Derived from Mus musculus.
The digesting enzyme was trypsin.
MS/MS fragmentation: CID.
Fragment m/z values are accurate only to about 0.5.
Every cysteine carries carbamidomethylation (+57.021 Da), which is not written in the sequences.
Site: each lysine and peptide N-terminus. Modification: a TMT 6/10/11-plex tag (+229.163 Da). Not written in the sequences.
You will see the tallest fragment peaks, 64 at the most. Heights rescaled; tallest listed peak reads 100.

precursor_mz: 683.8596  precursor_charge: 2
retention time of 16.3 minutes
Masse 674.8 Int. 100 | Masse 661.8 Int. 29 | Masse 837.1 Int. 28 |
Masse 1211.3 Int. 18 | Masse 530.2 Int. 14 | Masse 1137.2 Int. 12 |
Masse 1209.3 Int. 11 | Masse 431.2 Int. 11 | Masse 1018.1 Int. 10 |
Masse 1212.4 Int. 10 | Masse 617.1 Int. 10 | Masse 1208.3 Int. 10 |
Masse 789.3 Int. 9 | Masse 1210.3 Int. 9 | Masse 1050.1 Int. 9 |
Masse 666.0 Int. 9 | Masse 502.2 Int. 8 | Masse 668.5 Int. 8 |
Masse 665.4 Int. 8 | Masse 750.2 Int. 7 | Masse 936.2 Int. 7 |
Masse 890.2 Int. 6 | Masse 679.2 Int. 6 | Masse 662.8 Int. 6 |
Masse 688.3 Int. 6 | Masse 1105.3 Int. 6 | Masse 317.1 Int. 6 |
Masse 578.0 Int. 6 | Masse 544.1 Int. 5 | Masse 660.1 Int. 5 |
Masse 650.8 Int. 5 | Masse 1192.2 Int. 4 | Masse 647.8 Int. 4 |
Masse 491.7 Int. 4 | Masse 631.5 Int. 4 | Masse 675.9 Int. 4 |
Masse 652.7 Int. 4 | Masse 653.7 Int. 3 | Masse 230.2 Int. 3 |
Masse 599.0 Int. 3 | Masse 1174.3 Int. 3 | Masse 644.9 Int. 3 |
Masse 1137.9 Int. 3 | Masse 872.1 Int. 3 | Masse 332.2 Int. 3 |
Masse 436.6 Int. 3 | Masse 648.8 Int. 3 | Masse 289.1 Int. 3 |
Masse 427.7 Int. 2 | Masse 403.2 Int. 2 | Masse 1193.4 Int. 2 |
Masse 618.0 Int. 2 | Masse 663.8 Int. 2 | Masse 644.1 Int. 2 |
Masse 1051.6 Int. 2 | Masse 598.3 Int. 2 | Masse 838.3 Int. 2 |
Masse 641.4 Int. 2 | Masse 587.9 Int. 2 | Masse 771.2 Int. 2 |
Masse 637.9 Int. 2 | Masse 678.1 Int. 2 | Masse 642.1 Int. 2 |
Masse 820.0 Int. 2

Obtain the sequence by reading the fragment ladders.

A neutral mass of 1365.705 Da follows from the precursor at m/z 683.8596 with charge 2+.

From a start of water plus a proton (19.018), the y ions read from the C-terminal end:
y(n) 578.0: +559.0 = a gap, left open
y(n) 679.2: +101.2 = T
y(n) 750.2: +71.0 = A
y(n) 837.1: +86.9 = S
y(n) 936.2: +99.1 = V
y(n) 1050.1: +113.9 = N
MH+ minus the last y ion: 316.6 = S with the terminal +229.16

The b series is read from the N-terminus and starts from a proton (1.007):
b1 317.1: +316.1 = S with the terminal +229.16
b2 431.2: +114.1 = N
b3 530.2: +99.0 = V
b4 617.1: +86.9 = S
b5 688.3: +71.2 = A
b6 789.3: +101.0 = T
b7 890.2: +100.9 = T
b8 1018.1: +127.9 = Q
b9 1105.3: +87.2 = S
b10 1192.2: +86.9 = S
Remainder from the last b ion to MH+ minus water: 156.5 = R

The matched peptide reads SNVSATTQSSR and has a calculated mass of 1365.705 Da.

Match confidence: high
Ions assigned:
578.0	y5
679.2	y6
750.2	y7
837.1	y8
936.2	y9
1050.1	y10
317.1	b1
431.2	b2
530.2	b3
617.1	b4
688.3	b5
789.3	b6
890.2	b7
1018.1	b8
1105.3	b9
1192.2	b10
599.0	b4-H2O
771.2	b6-H2O
1174.3	b10-H2O
289.1	a1
502.2	a3
674.8	prec-H2O++
618.0	b4 isotope
838.3	y8 isotope